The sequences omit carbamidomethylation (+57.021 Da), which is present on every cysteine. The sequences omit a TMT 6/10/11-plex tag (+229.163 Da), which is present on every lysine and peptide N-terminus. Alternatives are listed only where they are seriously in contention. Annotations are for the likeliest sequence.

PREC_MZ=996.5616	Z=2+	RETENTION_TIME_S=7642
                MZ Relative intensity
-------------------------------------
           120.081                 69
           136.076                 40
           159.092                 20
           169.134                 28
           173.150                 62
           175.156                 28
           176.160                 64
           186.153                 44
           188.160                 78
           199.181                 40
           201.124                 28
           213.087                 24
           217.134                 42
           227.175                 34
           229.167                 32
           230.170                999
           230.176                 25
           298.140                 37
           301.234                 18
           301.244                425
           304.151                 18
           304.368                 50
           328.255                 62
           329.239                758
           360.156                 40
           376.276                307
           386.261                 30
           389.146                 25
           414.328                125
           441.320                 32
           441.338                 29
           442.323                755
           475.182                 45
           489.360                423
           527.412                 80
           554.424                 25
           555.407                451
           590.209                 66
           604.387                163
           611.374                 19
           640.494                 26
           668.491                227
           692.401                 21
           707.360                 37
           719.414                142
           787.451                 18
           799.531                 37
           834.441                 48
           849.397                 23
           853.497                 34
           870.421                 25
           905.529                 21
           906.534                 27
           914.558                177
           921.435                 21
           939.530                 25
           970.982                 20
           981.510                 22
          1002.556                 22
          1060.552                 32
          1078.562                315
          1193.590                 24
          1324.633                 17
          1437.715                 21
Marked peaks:
- 376.276: y1+ +K
- 489.360: y2+ +L
- 604.387: y3+ +D
- 719.414: y4+ +D
- 834.441: y5+ +D
- 981.510: y6+ +F
- 1078.562: y7+ +P
- 1193.590: y8+ +D
- 1324.633: y9+ +M
- 1437.715: y10+ +L
- 329.239: b1+ +V
- 442.323: b2+ +I
- 555.407: b3+ +I
- 668.491: b4+ +L
- 799.531: b5+ +M
- 914.558: b6+ +D
- 1060.552: y7-H2O+
- 301.244: a1+
- 414.328: a2+
- 527.412: a3+
- 640.494: a4+
- 199.181: int II-CO
- 213.087: int DP
- 227.175: int II
- 360.156: int LMD
- 475.182: int DPFD
- 590.209: int PFDDD
- 120.081: imm F
- 230.170: intact tag
First choice: VIILMDPFDDDLK (prob. 0.99)
Chemical formula: C86[13C]8H152N16[15N]2O26S | Calculated mass: 1991.1055 Da | Mass error: +1.6 ppm | Share of listed intensity explained: 84% | Cleavages seen: 12 of 12 | Protein match: Long-chain-fatty-acid--CoA ligase 5 (ACSL5, Q9ULC5) | Protein positions: 208-220 | Observed mass: 1991.109 Da

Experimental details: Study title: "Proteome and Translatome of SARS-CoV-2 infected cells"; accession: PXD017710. Sample source (organism): Homo sapiens. Sample details: run type: fraction series; material: cells; fraction: 5. Digested with trypsin. Data were collected with HCD fragmentation on Q Exactive HF.